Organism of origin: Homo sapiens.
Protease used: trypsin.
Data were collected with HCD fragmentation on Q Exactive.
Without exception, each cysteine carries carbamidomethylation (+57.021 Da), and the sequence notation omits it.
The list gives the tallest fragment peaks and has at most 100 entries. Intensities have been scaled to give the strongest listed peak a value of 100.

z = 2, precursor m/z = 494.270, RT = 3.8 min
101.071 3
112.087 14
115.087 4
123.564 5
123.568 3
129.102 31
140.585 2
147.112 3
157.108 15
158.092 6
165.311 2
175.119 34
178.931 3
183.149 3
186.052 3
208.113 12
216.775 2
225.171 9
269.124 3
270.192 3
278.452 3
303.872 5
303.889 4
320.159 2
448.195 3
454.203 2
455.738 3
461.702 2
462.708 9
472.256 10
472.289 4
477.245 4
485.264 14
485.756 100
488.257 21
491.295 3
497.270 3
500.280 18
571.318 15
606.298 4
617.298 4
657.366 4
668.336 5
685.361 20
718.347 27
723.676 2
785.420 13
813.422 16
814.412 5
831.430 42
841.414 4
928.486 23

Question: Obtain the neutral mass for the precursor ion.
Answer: Multiplying (m/z − 1.00728) by 2 gives a neutral mass of 986.525 Da.

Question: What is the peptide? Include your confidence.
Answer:
1) RLTEANQR [99%]

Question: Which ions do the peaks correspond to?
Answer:
* 101.071 = Q immonium
* 112.087 = R-NH3 immonium
* 157.108 = y1-H2O
* 158.092 = y1-NH3
* 175.119 = y1
* 270.192 = b2
* 472.289 = a4
* 485.264 = precursor-H2O^2
* 485.756 = precursor-NH3^2
* 488.257 = y4
* 500.280 = b4
* 571.318 = b5
* 617.298 = y5
* 657.366 = a6
* 668.336 = b6-NH3
* 685.361 = b6
* 718.347 = y6
* 785.420 = a7
* 813.422 = b7
* 814.412 = y7-NH3
* 831.430 = y7

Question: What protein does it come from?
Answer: Gem-associated protein 5 (GEMIN5, Q8TEQ6), residues 1437 to 1444.

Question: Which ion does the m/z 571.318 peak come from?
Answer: m/z 571.318, ion b5, the first 5 residues (RLTEA), charge 1+.

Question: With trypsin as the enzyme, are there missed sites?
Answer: n = 1; after R1.